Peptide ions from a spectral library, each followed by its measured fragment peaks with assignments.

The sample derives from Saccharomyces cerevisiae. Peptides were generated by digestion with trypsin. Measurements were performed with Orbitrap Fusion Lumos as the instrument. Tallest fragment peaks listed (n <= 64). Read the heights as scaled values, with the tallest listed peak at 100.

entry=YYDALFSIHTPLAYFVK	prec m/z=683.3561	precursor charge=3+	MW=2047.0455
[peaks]
(178.274 3%)
(187.071 4%) [int DA]
(235.108 3%) [int FS]
(239.114 5%) [int HT]
(246.181 11%) [y2]
(279.098 6%) [int YD]
(299.139 100%) [a2]
(300.155 15%) [int DAL]
(327.134 12%) [b2]
(330.181 3%) [int LFS-H2O]
(348.192 3%) [int LFS]
(350.135 10%) [int YDA]
(369.177 4%)
(393.250 11%) [y3]
(401.219 3%)
(439.230 3%) [int SIHT]
(442.161 19%) [b3]
(447.224 5%) [int DALF]
(463.219 3%) [int YDAL]
(482.261 4%)
(513.198 4%) [b4]
(516.245 5%)
(529.295 8%) [y9-H2O²⁺]
(534.256 5%)
(538.301 7%) [y9²⁺]
(556.313 7%) [y4]
(586.299 4%)
(592.313 4%) [int PLAYF]
(627.350 4%) [y5]
(629.329 4%)
(629.354 4%) [y11-H2O²⁺]
(638.359 7%) [y11²⁺]
(665.343 3%)
(691.381 4%) [int PLAYFV]
(702.888 6%) [y12-H2O²⁺]
(711.893 14%) [y12²⁺]
(768.435 9%) [y13²⁺]
(770.420 3%)
(784.399 7%)
(794.948 3%) [y14-H2O²⁺]
(803.953 10%) [y14²⁺]
(830.420 3%)
(837.487 44%) [y7]
(852.462 8%) [y15-H2O²⁺]
(852.963 10%) [y15-H2O²⁺ iso1]
(861.467 36%) [y15²⁺]
(861.968 44%) [y15²⁺ iso1]
(885.446 12%)
(929.488 3%)
(934.495 4%)
(938.535 25%) [y8]
(942.998 13%) [y16²⁺]
(943.500 16%) [y16²⁺ iso1]
(1030.535 3%)
(1048.510 3%)
(1057.583 7%) [y9-H2O]
(1075.593 34%) [y9]
(1166.620 7%)
(1188.677 7%) [y10]
(1257.698 3%) [y11-H2O]
(1275.710 15%) [y11]
(1329.684 9%)
(1422.779 7%) [y12]
(1476.752 5%)
//
Match confidence: almost certain

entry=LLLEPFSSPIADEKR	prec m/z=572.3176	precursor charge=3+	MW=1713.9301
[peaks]
(175.119 11%) [y1]
(178.275 8%)
(183.149 3%)
(199.181 58%) [a2]
(201.123 2%)
(215.139 11%) [int LE-CO]
(217.134 23%) [int PF-CO]
(227.175 46%) [b2]
(234.145 10%)
(240.159 5%)
(243.134 15%) [int LE]
(245.129 17%) [int PF]
(295.238 2%)
(303.214 8%) [y2]
(310.140 2%)
(314.150 2%) [int PFS-H2O]
(332.161 8%) [int PFS]
(340.260 10%) [b3]
(356.218 6%) [int LLE]
(401.182 7%)
(414.733 14%) [y7²⁺]
(416.219 12%)
(419.193 5%) [int PFSS]
(420.210 4%)
(432.257 10%) [y3]
(441.308 3%) [a4]
(449.243 2%) [y8-H2O²⁺]
(458.249 5%) [y8²⁺]
(469.302 5%) [b4]
(501.765 6%) [y9²⁺]
(515.250 2%)
(524.255 19%)
(544.310 11%)
(547.284 6%) [y4]
(554.296 4%)
(563.777 3%)
(575.299 7%) [y10²⁺]
(575.800 7%) [y10²⁺ iso1]
(605.815 2%)
(606.316 3%)
(614.820 10%) [y11-H2O²⁺]
(618.321 23%) [y5]
(623.825 100%) [y11²⁺]
(679.341 21%) [y12-H2O²⁺]
(688.346 5%) [y12²⁺]
(688.848 6%) [y12²⁺ iso1]
(704.383 2%)
(725.355 3%)
(727.411 3%)
(731.404 6%) [y6]
(744.889 7%) [y13²⁺]
(745.390 7%) [y13²⁺ iso1]
(814.365 3%)
(828.458 61%) [y7]
(835.423 5%)
(911.419 8%)
(915.490 19%) [y8]
(950.449 7%)
(998.448 2%)
(1002.521 47%) [y9]
(1029.492 4%)
(1047.503 26%)
(1149.589 16%) [y10]
(1246.642 13%) [y11]
//
Match confidence: almost certain